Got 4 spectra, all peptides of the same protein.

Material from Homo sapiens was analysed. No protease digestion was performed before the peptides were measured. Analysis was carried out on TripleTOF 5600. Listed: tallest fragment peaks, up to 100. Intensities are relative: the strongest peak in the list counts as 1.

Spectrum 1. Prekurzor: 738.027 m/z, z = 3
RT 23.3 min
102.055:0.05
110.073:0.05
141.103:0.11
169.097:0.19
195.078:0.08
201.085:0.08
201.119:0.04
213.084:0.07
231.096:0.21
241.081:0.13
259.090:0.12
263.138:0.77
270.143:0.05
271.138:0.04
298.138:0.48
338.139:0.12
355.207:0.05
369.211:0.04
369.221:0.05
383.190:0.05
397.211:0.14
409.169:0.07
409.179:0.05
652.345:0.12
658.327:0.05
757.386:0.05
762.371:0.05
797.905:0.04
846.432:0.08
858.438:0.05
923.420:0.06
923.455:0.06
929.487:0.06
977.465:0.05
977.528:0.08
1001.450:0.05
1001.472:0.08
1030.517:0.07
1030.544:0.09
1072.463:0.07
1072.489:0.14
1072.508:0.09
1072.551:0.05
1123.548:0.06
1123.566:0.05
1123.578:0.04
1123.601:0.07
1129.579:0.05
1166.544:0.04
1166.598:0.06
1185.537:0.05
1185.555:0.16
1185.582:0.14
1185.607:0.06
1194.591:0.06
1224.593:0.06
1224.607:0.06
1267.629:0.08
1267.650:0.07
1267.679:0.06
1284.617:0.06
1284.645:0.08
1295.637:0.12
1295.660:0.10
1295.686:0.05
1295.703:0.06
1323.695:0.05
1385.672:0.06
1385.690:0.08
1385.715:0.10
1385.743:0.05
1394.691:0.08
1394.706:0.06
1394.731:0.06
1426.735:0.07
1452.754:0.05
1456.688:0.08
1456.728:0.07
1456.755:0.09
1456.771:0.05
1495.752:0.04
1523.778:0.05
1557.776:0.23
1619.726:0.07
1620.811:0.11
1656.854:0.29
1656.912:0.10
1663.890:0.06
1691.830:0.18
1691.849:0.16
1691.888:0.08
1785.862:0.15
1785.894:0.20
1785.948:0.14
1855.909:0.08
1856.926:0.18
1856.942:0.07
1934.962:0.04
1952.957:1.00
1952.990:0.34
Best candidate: EEPAEVTATVLASRDDHGAPF (confidence 0.99)
Fragment matches:
y(2) +PF 263.138
y(9) 1001.450
y(10) +A 1072.489
y(11) +L 1185.555
y(12) +V 1284.645
y(13) +T 1385.672
y(14) +A 1456.728
y(15) +T 1557.776
y(16) +V 1656.854
y(17) +E 1785.862
y(18) +A 1856.926
y(19)++ +P 977.465
b(2) +EE 259.090
y(12)-NH3 1267.629
b(2)-H2O 241.081
b(3)-H2O 338.139
b(4)-H2O 409.169
a(1) 102.055
a(2) 231.096
internal EPA 298.138
internal PAEV 397.211
H immonium 110.073

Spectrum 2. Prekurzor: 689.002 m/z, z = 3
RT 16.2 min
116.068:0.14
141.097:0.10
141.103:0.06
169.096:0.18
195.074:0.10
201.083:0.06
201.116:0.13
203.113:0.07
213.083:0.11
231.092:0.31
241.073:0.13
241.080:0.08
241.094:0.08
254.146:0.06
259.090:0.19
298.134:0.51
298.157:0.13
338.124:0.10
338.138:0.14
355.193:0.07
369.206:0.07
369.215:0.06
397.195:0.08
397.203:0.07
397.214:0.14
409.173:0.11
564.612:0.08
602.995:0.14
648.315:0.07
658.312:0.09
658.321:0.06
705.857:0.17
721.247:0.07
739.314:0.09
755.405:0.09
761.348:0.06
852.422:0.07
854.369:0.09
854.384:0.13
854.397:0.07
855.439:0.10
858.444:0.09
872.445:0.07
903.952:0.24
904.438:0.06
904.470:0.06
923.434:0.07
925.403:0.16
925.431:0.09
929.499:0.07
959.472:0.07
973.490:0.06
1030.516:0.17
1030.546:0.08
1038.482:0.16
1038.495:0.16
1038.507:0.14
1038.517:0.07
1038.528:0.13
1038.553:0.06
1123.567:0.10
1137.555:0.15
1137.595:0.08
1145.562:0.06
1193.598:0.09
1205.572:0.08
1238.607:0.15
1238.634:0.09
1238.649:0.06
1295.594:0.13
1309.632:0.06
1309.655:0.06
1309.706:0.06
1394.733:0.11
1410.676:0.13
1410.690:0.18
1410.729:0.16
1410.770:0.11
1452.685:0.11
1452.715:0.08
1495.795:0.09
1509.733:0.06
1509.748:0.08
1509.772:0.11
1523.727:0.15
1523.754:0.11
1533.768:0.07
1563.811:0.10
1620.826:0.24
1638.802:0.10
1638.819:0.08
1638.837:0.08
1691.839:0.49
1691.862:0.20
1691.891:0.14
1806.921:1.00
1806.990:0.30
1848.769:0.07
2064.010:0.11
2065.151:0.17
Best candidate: EEPAEVTATVLASRDDHGAP (confidence 0.99)
Fragment matches:
y(1) +P 116.068
y(8) 854.369
y(9) +A 925.403
y(10) +L 1038.495
y(11) +V 1137.555
y(12) +T 1238.607
y(13) +A 1309.655
y(14) +T 1410.690
y(14)++ 705.857
y(15) +V 1509.772
y(15)++ 755.405
y(16) +E 1638.802
y(17)++ +A 855.439
y(18) +P 1806.921
y(18)++ 903.952
b(2) +EE 259.090
y(2)-H2O 169.096
y(16)-H2O 1620.826
y(17)-H2O 1691.839
y(19)-H2O++ 959.472
b(2)-H2O 241.080
b(3)-H2O 338.138
b(4)-H2O 409.173
b(12)-H2O 1193.598
a(2) 231.092
internal EPA 298.134
internal PAEV 397.203

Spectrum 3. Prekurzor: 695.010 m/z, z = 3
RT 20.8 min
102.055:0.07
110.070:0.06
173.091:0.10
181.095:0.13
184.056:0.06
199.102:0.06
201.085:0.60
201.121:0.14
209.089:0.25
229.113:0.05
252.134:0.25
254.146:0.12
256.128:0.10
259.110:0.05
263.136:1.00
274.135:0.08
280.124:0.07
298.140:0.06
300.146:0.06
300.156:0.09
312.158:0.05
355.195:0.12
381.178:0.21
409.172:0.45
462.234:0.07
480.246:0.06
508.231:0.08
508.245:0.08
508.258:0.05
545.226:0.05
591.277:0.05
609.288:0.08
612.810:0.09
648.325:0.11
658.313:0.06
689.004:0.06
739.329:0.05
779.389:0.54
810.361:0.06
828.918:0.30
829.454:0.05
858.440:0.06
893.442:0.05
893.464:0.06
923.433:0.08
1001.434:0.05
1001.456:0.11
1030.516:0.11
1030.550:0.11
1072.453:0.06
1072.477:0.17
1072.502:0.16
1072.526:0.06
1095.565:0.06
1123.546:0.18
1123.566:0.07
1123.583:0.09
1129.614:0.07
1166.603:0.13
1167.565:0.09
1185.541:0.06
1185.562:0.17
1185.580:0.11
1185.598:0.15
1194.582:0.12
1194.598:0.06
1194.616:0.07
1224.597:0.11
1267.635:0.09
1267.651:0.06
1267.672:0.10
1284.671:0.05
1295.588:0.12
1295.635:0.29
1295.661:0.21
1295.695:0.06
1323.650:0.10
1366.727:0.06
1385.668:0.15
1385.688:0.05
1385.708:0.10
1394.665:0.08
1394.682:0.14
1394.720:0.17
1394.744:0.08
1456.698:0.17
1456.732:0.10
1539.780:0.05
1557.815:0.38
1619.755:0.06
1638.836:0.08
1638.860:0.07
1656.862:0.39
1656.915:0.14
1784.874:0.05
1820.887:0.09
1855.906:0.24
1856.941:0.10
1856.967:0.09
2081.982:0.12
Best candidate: EPAEVTATVLASRDDHGAPF (confidence 0.99)
Fragment matches:
y(2) +PF 263.136
y(9) 1001.434
y(10) +A 1072.477
y(11) +L 1185.562
y(12) +V 1284.671
y(13) +T 1385.688
y(14) +A 1456.732
y(15) +T 1557.815
y(15)++ 779.389
y(16) +V 1656.862
y(16)++ 828.918
y(17)++ +E 893.442
y(18) +A 1856.941
b(3) +EPA 298.140
b(18) 1820.887
y(11)-H2O 1167.565
y(12)-NH3 1267.635
y(15)-H2O 1539.780
y(16)-H2O 1638.836
b(2)-H2O 209.089
b(3)-H2O 280.124
b(4)-H2O 409.172
b(5)-H2O 508.245
b(6)-H2O 609.288
a(1) 102.055
a(2) 199.102
prec-H2O+++ 689.004
internal AEV 300.156
H immonium 110.070

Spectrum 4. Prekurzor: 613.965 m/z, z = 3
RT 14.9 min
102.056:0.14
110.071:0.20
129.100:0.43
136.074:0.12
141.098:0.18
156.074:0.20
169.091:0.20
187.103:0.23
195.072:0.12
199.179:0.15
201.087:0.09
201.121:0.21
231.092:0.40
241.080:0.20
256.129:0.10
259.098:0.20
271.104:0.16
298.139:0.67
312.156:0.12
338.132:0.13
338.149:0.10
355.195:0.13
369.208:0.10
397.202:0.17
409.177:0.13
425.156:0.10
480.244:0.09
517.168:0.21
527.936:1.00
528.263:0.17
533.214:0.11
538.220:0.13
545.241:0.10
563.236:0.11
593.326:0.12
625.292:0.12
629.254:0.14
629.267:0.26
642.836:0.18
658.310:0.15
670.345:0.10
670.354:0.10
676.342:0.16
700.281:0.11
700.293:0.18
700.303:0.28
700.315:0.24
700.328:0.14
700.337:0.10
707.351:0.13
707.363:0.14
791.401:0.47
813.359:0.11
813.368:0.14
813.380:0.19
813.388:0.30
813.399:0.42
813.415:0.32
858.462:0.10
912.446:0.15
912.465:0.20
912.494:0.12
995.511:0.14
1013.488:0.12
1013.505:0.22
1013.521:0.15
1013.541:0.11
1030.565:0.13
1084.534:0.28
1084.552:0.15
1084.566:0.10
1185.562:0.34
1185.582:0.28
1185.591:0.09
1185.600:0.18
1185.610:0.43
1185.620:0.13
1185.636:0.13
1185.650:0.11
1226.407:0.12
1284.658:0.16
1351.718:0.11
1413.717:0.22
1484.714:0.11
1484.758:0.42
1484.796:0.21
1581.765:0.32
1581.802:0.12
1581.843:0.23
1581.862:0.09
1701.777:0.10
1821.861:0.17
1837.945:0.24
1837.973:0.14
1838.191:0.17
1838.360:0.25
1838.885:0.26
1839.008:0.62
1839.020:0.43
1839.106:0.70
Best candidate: EEPAEVTATVLASRDDH (confidence 0.99)
Fragment matches:
y(1) +H 156.074
y(2) +D 271.104
y(5) +SRD 629.267
y(6) +A 700.303
y(7) +L 813.388
y(8) +V 912.446
y(9) +T 1013.505
y(10) +A 1084.534
y(11) +T 1185.582
y(12) +V 1284.658
y(12)++ 642.836
y(13) +E 1413.717
y(13)++ 707.351
y(14) +A 1484.714
y(15) +P 1581.802
y(15)++ 791.401
y(15)+++ 527.936
b(2) +EE 259.098
y(9)-H2O 995.511
b(2)-H2O 241.080
b(3)-H2O 338.132
b(4)-H2O 409.177
b(5)-H2O 538.220
a(1) 102.056
a(2) 231.092
internal EPA 298.139
H immonium 110.071
y(15)+++ 13C 528.263

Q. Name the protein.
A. Intercellular adhesion molecule 3 (ICAM3, P32942).

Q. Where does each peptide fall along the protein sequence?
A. EEPAEVTATVLASRDDH (168-184), EEPAEVTATVLASRDDHGAP (168-187), EEPAEVTATVLASRDDHGAPF (168-188), EPAEVTATVLASRDDHGAPF (169-188).

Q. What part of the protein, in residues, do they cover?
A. Sequence coverage is 4% (21 of 547 residues).